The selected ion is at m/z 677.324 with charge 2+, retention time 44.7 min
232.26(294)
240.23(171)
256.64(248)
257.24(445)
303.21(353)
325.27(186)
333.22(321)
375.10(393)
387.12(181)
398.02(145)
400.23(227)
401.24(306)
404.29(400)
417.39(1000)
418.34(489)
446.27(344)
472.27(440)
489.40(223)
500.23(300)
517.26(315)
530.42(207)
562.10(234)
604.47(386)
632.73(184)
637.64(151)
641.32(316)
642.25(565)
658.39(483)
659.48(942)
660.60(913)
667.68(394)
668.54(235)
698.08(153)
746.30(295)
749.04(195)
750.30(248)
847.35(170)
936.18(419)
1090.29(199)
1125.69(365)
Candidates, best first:
1) N[Deamidated]IDYTAAWTAAR - tentative, 60%
Observed mass: 1352.633 Da
Identified fragments: [(400.23, "y4-H2O"), (489.40, "b4-H2O"), (604.47, "y5"), (746.30, "y7"), (750.30, "b7"), (847.35, "y8"), (1125.69, "y10")]

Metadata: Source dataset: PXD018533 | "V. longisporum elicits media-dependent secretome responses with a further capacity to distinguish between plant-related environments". Taxon: Verticillium longisporum. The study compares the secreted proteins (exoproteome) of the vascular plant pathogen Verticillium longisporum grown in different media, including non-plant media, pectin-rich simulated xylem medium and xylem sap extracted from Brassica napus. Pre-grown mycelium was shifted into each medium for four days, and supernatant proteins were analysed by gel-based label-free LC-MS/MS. The protease here was trypsin. The instrument was LTQ Orbitrap Velos, and the fragmentation method was CID. Fragments were measured at unit resolution, so match them within 0.5 m/z.